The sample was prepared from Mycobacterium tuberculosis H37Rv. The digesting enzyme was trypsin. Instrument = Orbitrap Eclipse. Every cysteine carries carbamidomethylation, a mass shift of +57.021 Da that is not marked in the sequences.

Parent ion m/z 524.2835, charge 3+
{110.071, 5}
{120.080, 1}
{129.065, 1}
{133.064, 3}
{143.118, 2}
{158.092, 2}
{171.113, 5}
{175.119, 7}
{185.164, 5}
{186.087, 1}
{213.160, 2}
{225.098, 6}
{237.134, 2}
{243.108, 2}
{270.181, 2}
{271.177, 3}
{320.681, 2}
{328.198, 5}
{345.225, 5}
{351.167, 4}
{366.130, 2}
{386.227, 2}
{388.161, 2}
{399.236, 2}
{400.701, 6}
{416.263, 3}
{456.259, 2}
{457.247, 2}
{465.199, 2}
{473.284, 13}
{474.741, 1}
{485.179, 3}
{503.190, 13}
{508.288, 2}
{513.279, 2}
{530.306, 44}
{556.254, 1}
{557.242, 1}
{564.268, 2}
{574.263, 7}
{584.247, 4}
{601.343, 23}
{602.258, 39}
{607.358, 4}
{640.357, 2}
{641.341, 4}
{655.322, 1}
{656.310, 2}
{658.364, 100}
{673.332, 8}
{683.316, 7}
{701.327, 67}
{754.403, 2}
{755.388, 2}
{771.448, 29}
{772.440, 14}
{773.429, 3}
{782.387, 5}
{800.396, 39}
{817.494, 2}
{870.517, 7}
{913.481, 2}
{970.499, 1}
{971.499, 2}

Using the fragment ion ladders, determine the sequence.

The 3+ precursor ion, m/z 524.2835, has neutral mass 1569.829 Da.

y-ion ladder, read starting at the C-terminus, from H2O plus a proton (19.018):
y1 175.119: +156.101 = R
y3 345.225: +170.106 = maybe A + V, or G + L/I; order not shown
y4 416.263: +71.038 = A
y5 473.284: +57.021 = G
y6 530.306: +57.022 = G
y7 601.343: +71.037 = A
y8 658.364: +57.021 = G
y9 771.448: +113.084 = L/I
y10 870.517: +99.069 = V
The gap from the last y ion to the whole peptide (MH+) is 700.32, which corresponds to a gap (residues unknown)

b series, N-terminal residue first, counted from a proton (1.007):
b2 225.098: +224.091 = maybe H + S; order not shown
b3 388.161: +163.063 = Y
b4 503.190: +115.029 = D
b5 602.258: +99.068 = V
b6 701.327: +99.069 = V
b7 800.396: +99.069 = V
b8 913.481: +113.085 = L/I
b9 970.499: +57.018 = G

That gives <gap 224.091>YDVVVLGAGGA<gap 170.106>R; these steps do not settle the rest. Any L could be I.

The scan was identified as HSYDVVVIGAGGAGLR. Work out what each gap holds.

HS accounts for the 224.091 gap (calc. 224.091).
GL accounts for the 170.106 gap (calc. 170.106).
Peptide mass: 1569.826 Da (calculated).

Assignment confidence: 99%
Fragment assignments: 110.071 is imm(H) | 129.065 is int(GA) | 143.118 is int(IG-CO) | 158.092 is y1-NH3 | 171.113 is int(IG) | 175.119 is y1 | 185.164 is int(VI-CO) | 186.087 is int(GAG) | 213.160 is int(VI) | 225.098 is b2 | 243.108 is int(GAGG) | 270.181 is int(VIG) | 271.177 is y2-NH3 | 328.198 is y3-NH3 | 345.225 is y3 | 351.167 is b6++ | 366.130 is int(SYD) | 386.227 is y9++ | 388.161 is b3 | 399.236 is y4-NH3 | 400.701 is b7++ | 416.263 is y4 | 456.259 is y5-NH3 | 457.247 is b8++ | 465.199 is int(SYDV) | 473.284 is y5 | 485.179 is b4-H2O | 503.190 is b4 | 513.279 is y6-NH3 | 530.306 is y6 | 574.263 is a5 | 584.247 is b5-H2O | 601.343 is y7 | 602.258 is b5 | 641.341 is y8-NH3 | 658.364 is y8 | 673.332 is a6 | 683.316 is b6-H2O | 701.327 is b6 | 771.448 is y9 | 782.387 is b7-H2O | 800.396 is b7 | 870.517 is y10 | 913.481 is b8 | 970.499 is b9 | 971.499 is b9 isotope